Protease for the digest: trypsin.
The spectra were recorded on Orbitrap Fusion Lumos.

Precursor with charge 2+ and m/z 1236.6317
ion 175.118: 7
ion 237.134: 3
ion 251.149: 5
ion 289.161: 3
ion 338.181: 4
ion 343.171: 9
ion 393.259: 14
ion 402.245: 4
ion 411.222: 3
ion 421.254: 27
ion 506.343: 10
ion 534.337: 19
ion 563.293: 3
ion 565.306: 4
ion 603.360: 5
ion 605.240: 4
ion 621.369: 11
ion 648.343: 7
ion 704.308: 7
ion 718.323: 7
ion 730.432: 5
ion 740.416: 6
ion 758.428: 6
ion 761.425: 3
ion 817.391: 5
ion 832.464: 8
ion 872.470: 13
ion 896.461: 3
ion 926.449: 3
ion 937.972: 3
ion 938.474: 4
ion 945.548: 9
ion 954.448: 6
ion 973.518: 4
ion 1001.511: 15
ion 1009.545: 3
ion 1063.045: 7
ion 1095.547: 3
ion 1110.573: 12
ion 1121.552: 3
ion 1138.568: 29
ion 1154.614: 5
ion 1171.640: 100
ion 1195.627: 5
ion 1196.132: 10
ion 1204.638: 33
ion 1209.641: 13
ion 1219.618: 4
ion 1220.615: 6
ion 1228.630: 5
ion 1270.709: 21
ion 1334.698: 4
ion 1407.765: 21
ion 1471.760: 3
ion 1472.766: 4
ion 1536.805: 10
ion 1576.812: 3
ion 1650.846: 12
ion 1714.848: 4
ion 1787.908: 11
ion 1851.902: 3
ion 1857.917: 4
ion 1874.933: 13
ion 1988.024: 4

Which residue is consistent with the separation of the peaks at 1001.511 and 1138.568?
Measured gap 137.057 versus residue mass 137.059: a match to histidine (H).

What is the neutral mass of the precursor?
Neutral mass: 2471.249 Da; formula: (m/z − 1.00728) × 2.

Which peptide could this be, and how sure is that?
LAVHLSHNEHVPEIAIM[+15.9949]YLNR (prob. 0.99)

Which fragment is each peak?
175.118 → y1
289.161 → y2
402.245 → y3
565.306 → y4
896.461 → y7
1009.545 → y8
1471.760 → y12
1714.848 → y14
1851.902 → y15
926.449 → y15²⁺
421.254 → b4
534.337 → b5
621.369 → b6
758.428 → b7
872.470 → b8
1001.511 → b9
1138.568 → b10
1334.698 → b12
1576.812 → b14
648.343 → y5-CH4SO
761.425 → y6-CH4SO
832.464 → y7-CH4SO
945.548 → y8-CH4SO
1171.640 → y10-CH4SO
1270.709 → y11-CH4SO
1407.765 → y12-CH4SO
1536.805 → y13-CH4SO
1650.846 → y14-CH4SO
1787.908 → y15-CH4SO
1874.933 → y16-CH4SO
1988.024 → y17-CH4SO
603.360 → b6-H2O
740.416 → b7-H2O
1121.552 → b10-NH3
1219.618 → b11-H2O
1220.615 → b11-NH3
393.259 → a4
506.343 → a5
730.432 → a7
973.518 → a9
1110.573 → a10
1204.638 → prec-CH4SO²⁺
338.181 → HLS internal
411.222 → PEIA internal
1472.766 → y12+i

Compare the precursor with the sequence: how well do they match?
The error is -10.3 ppm relative to the theoretical m/z of 1236.6445.